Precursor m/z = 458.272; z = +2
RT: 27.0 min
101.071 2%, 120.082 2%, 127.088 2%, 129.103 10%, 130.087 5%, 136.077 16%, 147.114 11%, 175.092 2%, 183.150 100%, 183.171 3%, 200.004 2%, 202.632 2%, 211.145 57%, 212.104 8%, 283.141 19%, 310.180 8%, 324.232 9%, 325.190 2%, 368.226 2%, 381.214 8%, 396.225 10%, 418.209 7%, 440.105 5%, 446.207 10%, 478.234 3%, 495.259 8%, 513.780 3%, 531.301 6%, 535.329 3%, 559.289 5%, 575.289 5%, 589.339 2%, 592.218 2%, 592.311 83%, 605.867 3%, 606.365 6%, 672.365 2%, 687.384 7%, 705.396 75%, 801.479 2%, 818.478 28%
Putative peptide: PILPNAYK, confident
Formula: C44H70N10O11
Theoretical neutral mass: 914.5226 Da
Bonds covered: 7 of 7
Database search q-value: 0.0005
Protein match: NADH-dependent phenylglyoxylate dehydrogenase subunit epsilon (DEACI_1343, A0A8S0X4C0)
Location: 290-297
Residues whose order the peaks leave open: none
Fragment annotation: 183.150 -> a2, 592.311 -> y5, 705.396 -> y6, 211.145 -> b2, 818.478 -> y7, 283.141 -> int PNA, 136.077 -> Y immonium, 147.114 -> y1, 396.225 -> int LPNA, 446.207 -> int PNAY, 129.103 -> y1-H2O, 324.232 -> b3, 212.104 -> int PN, 381.214 -> y3, 310.180 -> y2, 495.259 -> y4, 606.365 -> b6, 575.289 -> y5-NH3, 130.087 -> y1-NH3, 535.329 -> b5, 478.234 -> y4-NH3, 325.190 -> int LPN, 589.339 -> b6-NH3

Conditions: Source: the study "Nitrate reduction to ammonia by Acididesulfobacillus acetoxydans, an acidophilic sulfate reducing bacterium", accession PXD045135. In terms of species, the sample is from Acididesulfobacillus acetoxydans. The sample: strain: DSM 29876; material: cells; medium: anoxic basal medium with glycerol and yeast extract; time: mid-exponential phase; treatment: sulfate as electron acceptor (20 mM sulfate). For digestion, trypsin was used. Mass spectrometer Orbitrap Exploris 480, fragmentation HCD.